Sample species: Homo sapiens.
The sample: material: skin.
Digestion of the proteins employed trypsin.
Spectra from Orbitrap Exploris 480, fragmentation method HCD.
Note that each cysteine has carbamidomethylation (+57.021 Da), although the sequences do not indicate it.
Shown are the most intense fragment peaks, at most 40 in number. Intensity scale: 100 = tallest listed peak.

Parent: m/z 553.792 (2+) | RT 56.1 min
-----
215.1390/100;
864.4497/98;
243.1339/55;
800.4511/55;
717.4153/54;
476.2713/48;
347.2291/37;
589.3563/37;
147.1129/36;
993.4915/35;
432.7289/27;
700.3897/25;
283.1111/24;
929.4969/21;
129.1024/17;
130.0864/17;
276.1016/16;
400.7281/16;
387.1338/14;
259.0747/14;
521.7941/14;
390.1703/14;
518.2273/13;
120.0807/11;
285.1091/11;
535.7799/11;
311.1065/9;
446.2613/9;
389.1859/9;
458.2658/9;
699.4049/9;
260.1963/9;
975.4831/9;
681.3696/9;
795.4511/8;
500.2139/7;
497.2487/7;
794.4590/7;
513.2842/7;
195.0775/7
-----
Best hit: LEM[Oxidation]QIESLK [99%]
Explained intensity: 85%; Bond coverage: 8 of 8; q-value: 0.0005; Protein: Keratin, type I cytoskeletal 14 (KRT14, P02533); Taxon: Homo sapiens; Neutral mass: 1105.569 Da; Termini: one end was not made by the enzyme; Residues whose order the peaks leave open: none
Fragment assignments: 215.14 a2, 864.45 y7, 243.13 b2, 800.45 y7-CH4SO, 717.42 y6, 476.27 y4, 347.23 y3, 589.36 y5, 147.11 y1, 993.49 y8, 432.73 y7²⁺, 700.39 y6-NH3, 929.50 y8-CH4SO, 129.10 y1-H2O, 130.09 y1-NH3, 276.10 internal-M[Oxidation]Q, 400.73 y7-CH4SO²⁺, 521.79 p-CH4SO²⁺, 390.17 b3, 518.23 b4, 389.19 internal-M[Oxidation]QI, 458.27 y4-H2O, 699.40 y6-H2O, 260.20 y2, 975.48 y8-H2O, 500.21 b4-H2O, 497.25 y8²⁺